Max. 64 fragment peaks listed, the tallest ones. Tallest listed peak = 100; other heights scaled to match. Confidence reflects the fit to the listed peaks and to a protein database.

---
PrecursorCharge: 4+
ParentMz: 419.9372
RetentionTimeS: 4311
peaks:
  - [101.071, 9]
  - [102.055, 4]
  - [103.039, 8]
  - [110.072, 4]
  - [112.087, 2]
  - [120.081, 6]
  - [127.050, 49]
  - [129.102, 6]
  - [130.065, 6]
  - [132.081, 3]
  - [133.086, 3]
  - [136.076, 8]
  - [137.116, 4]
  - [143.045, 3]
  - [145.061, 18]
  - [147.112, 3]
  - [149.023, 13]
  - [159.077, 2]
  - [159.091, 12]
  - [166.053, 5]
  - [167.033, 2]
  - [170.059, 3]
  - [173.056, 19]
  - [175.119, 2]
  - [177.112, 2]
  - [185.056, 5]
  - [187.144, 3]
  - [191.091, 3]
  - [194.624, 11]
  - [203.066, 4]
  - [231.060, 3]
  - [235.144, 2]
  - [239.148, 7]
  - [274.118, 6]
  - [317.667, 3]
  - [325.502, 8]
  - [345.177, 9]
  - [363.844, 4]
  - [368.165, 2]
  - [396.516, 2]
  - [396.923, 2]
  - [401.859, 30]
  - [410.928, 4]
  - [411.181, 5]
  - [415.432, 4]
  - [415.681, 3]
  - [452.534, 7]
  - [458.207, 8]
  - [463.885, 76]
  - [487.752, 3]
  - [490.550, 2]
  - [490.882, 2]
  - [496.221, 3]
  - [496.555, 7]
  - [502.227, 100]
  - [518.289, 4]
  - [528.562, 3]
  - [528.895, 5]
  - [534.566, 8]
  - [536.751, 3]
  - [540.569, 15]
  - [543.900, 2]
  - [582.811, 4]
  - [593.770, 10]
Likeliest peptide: GDDWNDREWDRGR
Confidence in the match: 0.99
Formula: C69H97N25O25; Error: +6.5 ppm; Intensity explained: 59%; Backbone bonds with an ion: 9 of 12; Protein: Serrate RNA effector molecule homolog (SRRT, Q9BXP5); Protein's organism: Homo sapiens; Measured neutral mass: 1675.720 Da; Residues the ladder does not order: R7-E8, W9-D10, R11-G12
Peak annotations:
175.12	y1
194.62	y3++
345.18	y5++
487.75	y7++
325.50	y7+++
363.84	y8+++
401.86	y9+++
463.89	y10+++
502.23	y11+++
540.57	y12+++
173.06	b2
536.75	y8-NH3++
593.77	y9-NH3++
145.06	a2
415.43	prec-H2O++++
415.68	prec-NH3++++
203.07	int DD-CO
231.06	int DD
102.06	imm(E)
112.09	imm(R-NH3)
159.09	imm(W)

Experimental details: The sample comes from Homo sapiens. Experimental condition: material: prostate tissue (FFPE radical prostatectomy); extract: whole cell protein extract, SAX fractionated; method: Super-SILAC spike-in reference, Q Exactive. Protein digestion was performed with trypsin. MS/MS fragmentation: HCD.